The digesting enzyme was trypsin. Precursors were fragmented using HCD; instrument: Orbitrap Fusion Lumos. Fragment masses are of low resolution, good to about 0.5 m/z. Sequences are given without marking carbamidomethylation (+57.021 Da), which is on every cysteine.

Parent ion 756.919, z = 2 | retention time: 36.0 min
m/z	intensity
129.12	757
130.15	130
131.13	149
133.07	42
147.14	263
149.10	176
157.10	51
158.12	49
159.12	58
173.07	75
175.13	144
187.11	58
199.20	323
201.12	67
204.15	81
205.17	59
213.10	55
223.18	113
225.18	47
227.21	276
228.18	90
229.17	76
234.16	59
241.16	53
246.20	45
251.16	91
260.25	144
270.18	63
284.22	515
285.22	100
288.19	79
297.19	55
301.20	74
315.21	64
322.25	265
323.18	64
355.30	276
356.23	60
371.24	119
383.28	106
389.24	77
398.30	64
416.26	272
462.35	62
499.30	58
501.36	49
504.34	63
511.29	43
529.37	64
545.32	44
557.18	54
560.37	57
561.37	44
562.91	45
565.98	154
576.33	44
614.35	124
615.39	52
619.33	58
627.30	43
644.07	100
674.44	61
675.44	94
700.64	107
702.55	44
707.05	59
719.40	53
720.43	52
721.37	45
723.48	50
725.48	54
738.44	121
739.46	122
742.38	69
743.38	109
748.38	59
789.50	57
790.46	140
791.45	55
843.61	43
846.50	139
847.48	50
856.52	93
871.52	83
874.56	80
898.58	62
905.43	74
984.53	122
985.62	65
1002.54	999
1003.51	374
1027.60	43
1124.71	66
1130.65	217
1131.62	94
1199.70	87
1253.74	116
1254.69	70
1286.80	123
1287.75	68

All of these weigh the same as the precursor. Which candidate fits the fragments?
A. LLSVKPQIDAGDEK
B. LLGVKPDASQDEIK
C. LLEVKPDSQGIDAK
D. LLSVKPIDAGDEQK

Final answer: B, LLGVKPDASQDEIK. Ion matches (b and y): 9 for A, 24 for B, 8 for C and 7 for D.

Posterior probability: 99%
Fragment assignments:
1002.54,y9
129.12,y1-H2O
284.22,b3
1003.51,y9 isotope
199.20,a2
227.21,b2
355.30,a4
147.14,y1
1130.65,y10
565.98,y10++
260.25,y2
790.46,y7
614.35,y5-H2O
1286.80,y12
984.53,y9-H2O
371.24,y3-H2O
1253.74,b12
700.64,y13++
383.28,b4
644.07,y12++
1131.62,y10 isotope
389.24,y3
905.43,y8
1254.69,b12 isotope
1287.75,y12 isotope
1124.71,b11
985.62,y9-H2O isotope
504.34,y4
791.45,y7 isotope
719.40,y6
723.48,b7